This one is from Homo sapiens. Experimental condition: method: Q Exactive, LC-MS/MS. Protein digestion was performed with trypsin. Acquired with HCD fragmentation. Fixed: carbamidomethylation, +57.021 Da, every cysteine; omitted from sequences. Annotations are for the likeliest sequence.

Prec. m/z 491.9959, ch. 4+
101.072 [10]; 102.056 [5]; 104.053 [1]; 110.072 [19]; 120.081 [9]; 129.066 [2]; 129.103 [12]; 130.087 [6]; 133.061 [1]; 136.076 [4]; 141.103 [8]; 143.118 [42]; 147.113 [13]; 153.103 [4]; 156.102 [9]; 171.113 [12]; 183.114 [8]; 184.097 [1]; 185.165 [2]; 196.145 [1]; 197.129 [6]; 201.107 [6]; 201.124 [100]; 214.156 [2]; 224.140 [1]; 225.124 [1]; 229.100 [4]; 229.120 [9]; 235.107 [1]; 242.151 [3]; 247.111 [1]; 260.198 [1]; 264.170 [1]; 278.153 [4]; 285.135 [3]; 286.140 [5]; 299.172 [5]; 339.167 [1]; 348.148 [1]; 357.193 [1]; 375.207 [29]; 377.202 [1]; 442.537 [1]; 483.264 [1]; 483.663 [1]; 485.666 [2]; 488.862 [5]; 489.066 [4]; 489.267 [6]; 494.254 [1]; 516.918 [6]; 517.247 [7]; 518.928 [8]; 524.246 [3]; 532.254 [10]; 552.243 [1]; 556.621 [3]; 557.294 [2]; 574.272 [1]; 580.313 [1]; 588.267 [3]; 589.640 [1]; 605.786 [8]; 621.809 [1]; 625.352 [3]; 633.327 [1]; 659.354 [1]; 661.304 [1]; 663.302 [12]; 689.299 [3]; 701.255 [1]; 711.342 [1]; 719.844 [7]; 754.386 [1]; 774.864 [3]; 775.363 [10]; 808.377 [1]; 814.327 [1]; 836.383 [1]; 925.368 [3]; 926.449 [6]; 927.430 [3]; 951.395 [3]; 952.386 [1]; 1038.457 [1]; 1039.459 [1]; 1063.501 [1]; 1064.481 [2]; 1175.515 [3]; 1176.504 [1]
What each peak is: y1 +K (147.113), y2 +M (278.153), y3 +P (375.207), y5 +LH (625.352), y6 +E (754.386), y8 +GD (926.449), y9 +H (1063.501), y9²⁺ (532.254), y10²⁺ +F (605.786), y11²⁺ +N(deam) (663.302), y11³⁺ (442.537), y12²⁺ +I (719.844), b2 +DI (229.120), b3 +G (286.140), y1-H2O (129.103), y1-NH3 (130.087), y4-H2O (494.254), y13-H2O²⁺ (774.864), y13-NH3²⁺ (775.363), a2 (201.124), int IG-CO (143.118), int IG (171.113), int PM-CO (201.107), int LQ-CO (214.156), int PM (229.100), int LQ (242.151), int FH (285.135), int GLQ (299.172), imm. Q (101.072), imm. E (102.056), imm. M (104.053), imm. H (110.072), imm. F (120.081)
ID: DIGLQIN(deam)FHGDELHPMK, very strong
Modifications: deamidation on N7 | Monoisotopic mass: 1963.9462 Da | Precursor mass error: +4.2 ppm | Intensity explained: 71% | Cleavages seen: 12 of 16 | Protein: Probable imidazolonepropionase (AMDHD1, Q96NU7) | Residues: 252-268 | Taxon: Homo sapiens | Neutral mass: 1963.954 Da | Order not fixed by the main ion series: D1-I2, L4-Q5, G10-D11, L13-H14